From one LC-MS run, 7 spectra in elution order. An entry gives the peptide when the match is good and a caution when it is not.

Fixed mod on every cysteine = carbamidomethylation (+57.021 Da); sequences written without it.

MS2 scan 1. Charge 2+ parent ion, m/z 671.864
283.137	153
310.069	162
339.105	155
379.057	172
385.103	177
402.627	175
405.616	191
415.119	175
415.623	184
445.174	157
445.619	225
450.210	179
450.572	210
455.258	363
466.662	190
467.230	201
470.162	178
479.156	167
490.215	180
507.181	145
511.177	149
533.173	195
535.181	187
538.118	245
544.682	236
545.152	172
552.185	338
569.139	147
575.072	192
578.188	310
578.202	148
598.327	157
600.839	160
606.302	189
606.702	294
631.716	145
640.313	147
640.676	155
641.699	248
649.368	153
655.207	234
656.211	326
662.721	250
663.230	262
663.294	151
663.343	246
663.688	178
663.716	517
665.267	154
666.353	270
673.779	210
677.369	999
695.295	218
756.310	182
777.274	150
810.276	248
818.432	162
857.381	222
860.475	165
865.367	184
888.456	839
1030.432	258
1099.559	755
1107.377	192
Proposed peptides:
1) FYRPIPNPNPK (60%)
2) something unlisted (40%)
Fragment annotation: 283.137 is a2; 450.210 is b3-NH3; 455.258 is y4; 467.230 is b3; 598.327 is y10++; 663.343 is prec-NH3++; 666.353 is y6; 677.369 is b5; 860.475 is a7; 888.456 is b7; 1099.559 is b9

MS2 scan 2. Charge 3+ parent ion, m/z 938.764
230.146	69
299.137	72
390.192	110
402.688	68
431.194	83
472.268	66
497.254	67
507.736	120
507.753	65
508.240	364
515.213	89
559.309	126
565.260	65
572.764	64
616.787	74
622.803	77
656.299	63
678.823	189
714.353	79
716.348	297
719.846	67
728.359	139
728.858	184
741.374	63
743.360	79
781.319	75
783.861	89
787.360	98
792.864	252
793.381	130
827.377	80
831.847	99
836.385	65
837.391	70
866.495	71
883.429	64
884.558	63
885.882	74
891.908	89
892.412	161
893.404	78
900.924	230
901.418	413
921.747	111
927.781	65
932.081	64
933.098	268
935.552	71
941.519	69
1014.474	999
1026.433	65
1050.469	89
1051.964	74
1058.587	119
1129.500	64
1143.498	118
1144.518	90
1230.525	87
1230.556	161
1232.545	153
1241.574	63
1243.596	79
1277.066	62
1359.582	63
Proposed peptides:
1) SLETKPECSPLNVESEPNSPQTQDK (90%)
Fragment annotation: 390.192 is y3; 507.736 is b9-H2O++; 507.753 is y9++; 559.309 is b5; 565.260 is b10++; 678.823 is b12++; 716.348 is y6; 719.846 is b13-NH3++; 728.359 is b13++; 728.858 is b13++ iso1; 783.861 is b14-H2O++; 792.864 is b14++; 827.377 is b15-H2O++; 836.385 is b15++; 883.429 is y16-NH3++; 891.908 is b16-H2O++; 892.412 is b16-NH3++; 900.924 is b16++; 901.418 is b16++ iso1; 933.098 is prec-NH3+++; 1014.474 is y9; 1129.500 is b10; 1230.556 is y11; 1277.066 is b23++; 1359.582 is y12

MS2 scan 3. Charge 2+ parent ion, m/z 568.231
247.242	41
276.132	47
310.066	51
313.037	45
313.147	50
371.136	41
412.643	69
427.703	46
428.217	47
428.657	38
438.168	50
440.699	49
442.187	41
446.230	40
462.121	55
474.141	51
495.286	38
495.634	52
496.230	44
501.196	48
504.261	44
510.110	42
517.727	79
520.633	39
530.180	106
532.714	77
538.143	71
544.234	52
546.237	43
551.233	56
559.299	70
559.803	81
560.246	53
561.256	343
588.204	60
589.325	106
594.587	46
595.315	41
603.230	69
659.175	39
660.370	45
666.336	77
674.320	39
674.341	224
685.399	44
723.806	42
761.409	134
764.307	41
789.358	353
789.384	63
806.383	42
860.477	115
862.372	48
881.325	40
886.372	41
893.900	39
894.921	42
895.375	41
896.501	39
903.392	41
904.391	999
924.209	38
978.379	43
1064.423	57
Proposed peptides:
1) ACDDLDEAAR (99%)
Fragment annotation: 428.217 is y4-H2O; 446.230 is y4; 462.121 is b4; 532.714 is y9++; 544.234 is y5-NH3; 561.256 is y5; 674.341 is y6; 789.358 is y7; 886.372 is y8-H2O; 904.391 is y8; 1064.423 is y9

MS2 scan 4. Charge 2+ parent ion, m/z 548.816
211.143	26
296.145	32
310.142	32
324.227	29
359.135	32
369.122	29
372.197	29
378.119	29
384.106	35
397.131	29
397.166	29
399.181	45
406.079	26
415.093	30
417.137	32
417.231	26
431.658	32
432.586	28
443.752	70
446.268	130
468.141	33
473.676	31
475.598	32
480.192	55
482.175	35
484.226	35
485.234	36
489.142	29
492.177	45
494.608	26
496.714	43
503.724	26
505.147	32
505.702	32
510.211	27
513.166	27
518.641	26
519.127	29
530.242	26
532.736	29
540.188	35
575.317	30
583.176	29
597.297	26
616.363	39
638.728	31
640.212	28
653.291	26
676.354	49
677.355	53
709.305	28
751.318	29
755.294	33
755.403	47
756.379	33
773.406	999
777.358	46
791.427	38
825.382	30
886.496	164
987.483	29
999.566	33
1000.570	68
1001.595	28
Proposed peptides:
1) PLIPTEASIR (99%)
Fragment annotation: 211.143 is b2; 324.227 is b3; 443.752 is y8++; 446.268 is y4; 575.317 is y5; 676.354 is y6; 755.403 is y7-H2O; 756.379 is y7-NH3; 773.406 is y7; 791.427 is b8-H2O; 886.496 is y8; 999.566 is y9

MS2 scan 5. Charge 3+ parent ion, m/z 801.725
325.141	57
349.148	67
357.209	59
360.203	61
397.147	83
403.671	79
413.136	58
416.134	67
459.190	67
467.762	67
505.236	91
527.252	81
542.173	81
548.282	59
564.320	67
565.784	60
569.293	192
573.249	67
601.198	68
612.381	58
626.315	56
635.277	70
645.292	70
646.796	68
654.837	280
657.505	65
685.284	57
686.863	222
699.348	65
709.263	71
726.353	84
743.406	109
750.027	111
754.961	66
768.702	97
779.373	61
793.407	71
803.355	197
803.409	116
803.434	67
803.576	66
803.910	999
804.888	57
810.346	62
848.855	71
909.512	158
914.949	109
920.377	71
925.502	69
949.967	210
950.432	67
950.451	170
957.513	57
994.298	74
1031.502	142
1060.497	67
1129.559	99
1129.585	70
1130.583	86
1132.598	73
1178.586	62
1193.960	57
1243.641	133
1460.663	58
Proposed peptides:
1) VGAGGYADNDIGAISTTGHGESILK (60%)
2) something unlisted (40%)
Fragment annotation: 505.236 is b6; 768.702 is y24+++; 920.377 is b10; 949.967 is y19++; 1031.502 is y20++; 1129.585 is y11; 1130.583 is y11 iso1

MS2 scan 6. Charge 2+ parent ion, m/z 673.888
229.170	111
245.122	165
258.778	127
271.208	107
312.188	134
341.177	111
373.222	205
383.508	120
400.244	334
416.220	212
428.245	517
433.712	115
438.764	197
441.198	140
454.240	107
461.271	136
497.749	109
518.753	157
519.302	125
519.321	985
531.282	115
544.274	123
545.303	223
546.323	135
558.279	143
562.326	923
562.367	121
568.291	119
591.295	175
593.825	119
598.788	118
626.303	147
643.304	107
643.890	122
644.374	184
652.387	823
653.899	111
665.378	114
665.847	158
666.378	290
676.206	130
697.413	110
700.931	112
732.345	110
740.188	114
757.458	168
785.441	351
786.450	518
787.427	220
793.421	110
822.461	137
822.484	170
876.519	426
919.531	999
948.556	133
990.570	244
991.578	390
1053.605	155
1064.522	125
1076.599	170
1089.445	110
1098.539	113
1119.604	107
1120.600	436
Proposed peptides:
1) KVEAPFIPK[+43.0058]FK (80%)
2) KVEAPFIPKFK[+43.0058] (10%)
Fragment annotation (top candidate): 428.245 is b4; 545.303 is y4-NH3; 562.326 is y4; 665.378 is prec-NH3++; 785.441 is b7; 822.484 is y6; 919.531 is y7; 990.570 is y8; 1053.605 is b9; 1119.604 is y9

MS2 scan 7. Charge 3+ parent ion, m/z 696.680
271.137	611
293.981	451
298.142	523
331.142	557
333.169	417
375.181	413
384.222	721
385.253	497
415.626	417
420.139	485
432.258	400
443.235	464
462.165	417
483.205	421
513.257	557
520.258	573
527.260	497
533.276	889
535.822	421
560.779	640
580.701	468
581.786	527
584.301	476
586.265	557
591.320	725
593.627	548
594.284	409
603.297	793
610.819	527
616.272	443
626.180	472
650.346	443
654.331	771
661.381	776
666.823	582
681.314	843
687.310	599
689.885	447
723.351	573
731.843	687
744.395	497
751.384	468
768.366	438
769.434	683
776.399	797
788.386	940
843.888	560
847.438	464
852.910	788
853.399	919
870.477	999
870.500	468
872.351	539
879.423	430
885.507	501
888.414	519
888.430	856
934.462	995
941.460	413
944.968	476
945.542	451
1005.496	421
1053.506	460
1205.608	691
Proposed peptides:
1) GAALAELEEQAASADKPNFR (99%)
Fragment annotation: 271.137 is internal-QAA; 384.222 is b5; 513.257 is b6; 533.276 is y4; 594.284 is y11-NH3++; 661.381 is y5; 731.843 is y13++; 776.399 is y6; 788.386 is y14++; 843.888 is y15-H2O++; 847.438 is y7; 852.910 is y15++; 879.423 is y16-H2O++; 888.430 is y16++; 934.462 is y8; 944.968 is y17++; 1005.496 is y9

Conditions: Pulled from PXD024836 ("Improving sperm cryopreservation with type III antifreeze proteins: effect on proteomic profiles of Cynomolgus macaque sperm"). The proteins were cleaved with trypsin. Spectra from timsTOF Pro.